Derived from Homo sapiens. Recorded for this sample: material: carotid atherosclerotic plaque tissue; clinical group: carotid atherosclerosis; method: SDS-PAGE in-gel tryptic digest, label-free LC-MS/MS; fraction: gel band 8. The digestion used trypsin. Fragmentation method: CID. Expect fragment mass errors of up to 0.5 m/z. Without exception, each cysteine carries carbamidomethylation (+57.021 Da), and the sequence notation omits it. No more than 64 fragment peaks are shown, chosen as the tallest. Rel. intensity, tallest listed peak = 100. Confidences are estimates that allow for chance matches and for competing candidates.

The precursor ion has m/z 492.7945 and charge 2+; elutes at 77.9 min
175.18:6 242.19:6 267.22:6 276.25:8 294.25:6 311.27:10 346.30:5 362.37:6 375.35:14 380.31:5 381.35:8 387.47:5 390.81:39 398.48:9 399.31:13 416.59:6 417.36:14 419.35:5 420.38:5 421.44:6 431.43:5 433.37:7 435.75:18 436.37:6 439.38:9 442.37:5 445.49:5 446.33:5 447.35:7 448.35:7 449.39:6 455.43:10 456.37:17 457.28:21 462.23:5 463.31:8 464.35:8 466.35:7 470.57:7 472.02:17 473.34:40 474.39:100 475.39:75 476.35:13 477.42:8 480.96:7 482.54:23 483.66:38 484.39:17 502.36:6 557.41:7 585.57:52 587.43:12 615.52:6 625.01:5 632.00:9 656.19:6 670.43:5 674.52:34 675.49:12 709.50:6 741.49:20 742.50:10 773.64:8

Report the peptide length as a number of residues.
A total of 9 residues.

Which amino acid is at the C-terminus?
That is arginine (R).

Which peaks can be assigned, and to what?
175.18 -> y1, 276.25 -> y2, 311.27 -> b3, 375.35 -> y3, 380.31 -> b4-H2O, 381.35 -> b4-NH3, 456.37 -> y4-H2O, 474.39 -> y4, 483.66 -> prec-H2O^2, 587.43 -> y5, 674.52 -> y6, 675.49 -> y6+i, 709.50 -> b7, 773.64 -> y7

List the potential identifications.
NPVSLVVTR
Estimated confidence: secure, 99%